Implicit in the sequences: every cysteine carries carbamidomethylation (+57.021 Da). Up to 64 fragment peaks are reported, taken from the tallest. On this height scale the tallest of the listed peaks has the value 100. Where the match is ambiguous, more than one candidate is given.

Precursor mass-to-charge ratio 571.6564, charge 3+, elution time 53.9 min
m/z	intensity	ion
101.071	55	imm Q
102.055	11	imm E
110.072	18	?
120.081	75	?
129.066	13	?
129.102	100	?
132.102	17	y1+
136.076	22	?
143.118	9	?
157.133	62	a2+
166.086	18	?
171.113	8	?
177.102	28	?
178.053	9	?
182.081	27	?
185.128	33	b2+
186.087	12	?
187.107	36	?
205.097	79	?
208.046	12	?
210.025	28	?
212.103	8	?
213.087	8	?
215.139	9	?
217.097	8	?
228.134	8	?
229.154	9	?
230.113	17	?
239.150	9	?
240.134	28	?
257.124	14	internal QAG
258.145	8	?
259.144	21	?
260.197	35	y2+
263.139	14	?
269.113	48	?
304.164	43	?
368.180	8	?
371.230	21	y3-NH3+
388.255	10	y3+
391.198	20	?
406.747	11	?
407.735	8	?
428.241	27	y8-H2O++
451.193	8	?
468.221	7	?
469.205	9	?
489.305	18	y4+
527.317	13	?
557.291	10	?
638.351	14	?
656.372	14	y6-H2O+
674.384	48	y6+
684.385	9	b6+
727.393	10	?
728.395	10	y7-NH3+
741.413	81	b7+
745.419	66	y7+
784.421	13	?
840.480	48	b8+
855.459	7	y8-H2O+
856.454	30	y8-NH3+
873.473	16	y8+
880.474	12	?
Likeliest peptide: ALEKELGVQAGQTQKL [firm]
Modifications: none
Calculated monoisotopic mass: 1711.9468 Da
Precursor mass error: +0.3 ppm
Matched intensity: 42%
Bonds covered: 10 of 15
Protein match: Janus kinase and microtubule-interacting protein 1 (JAKMIP1, Q96N16)
Position in protein: 221-236

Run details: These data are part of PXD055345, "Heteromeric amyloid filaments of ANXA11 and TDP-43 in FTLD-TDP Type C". Source species: Homo sapiens. Conditions of this sample: material: prefrontal cortex, sarkosyl-insoluble filament extract; clinical group: FTLD-TDP type C; extract: sarkosyl-insoluble, chymotrypsin digest; fraction: 2. Digest: chymotrypsin. Instrument used: Q Exactive Plus. Fragmentation used: HCD.